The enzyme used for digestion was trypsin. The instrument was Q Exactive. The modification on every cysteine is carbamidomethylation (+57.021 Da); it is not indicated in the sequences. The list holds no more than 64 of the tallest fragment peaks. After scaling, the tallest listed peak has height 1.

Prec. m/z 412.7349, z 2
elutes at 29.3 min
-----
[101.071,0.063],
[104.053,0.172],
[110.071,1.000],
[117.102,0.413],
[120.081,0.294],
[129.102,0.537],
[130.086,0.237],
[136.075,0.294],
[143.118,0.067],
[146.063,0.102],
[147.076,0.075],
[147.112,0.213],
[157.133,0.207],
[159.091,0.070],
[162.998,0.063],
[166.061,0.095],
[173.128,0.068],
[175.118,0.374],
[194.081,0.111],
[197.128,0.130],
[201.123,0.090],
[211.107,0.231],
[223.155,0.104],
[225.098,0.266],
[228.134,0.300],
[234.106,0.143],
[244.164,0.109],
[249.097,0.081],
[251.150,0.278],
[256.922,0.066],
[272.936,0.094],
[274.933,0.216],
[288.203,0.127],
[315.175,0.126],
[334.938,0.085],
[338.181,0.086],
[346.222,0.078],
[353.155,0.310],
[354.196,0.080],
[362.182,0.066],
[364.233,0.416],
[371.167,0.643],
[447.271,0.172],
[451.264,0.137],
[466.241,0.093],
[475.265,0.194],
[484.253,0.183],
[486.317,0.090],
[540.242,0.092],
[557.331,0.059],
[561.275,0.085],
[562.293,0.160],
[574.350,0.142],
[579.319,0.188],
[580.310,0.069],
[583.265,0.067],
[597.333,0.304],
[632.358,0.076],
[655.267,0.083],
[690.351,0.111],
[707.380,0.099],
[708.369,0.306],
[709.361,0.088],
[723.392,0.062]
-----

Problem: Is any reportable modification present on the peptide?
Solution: No, none.

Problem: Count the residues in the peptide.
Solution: Its length is 7 residues.

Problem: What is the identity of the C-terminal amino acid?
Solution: Glutamine, i.e. Q.

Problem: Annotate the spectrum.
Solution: immonium H (110.071); y3 (371.167); int(LLH) (364.233); y3-H2O (353.155); y6-NH3 (708.369); y5 (597.333); b2 (228.134); b2-NH3 (211.107); y5-H2O (579.319); y4 (484.253); y2 (234.106); int(LLHS) (451.264); y6-H2O (707.380); y4-H2O (466.241); int(LHS) (338.181); y6-H2O++ (354.196); y1 (147.076); y5-NH3 (580.310); immonium Q (101.071)

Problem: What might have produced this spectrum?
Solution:
* VQLLHSQ (prob. 0.98)

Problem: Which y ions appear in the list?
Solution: y1, y2, y3, y4 and y5.

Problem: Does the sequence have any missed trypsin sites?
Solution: No missed sites.

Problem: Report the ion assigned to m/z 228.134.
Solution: What appears at m/z 228.134 is b2, namely the first 2 residues (VQ), charge 1+.

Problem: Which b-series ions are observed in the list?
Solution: b2.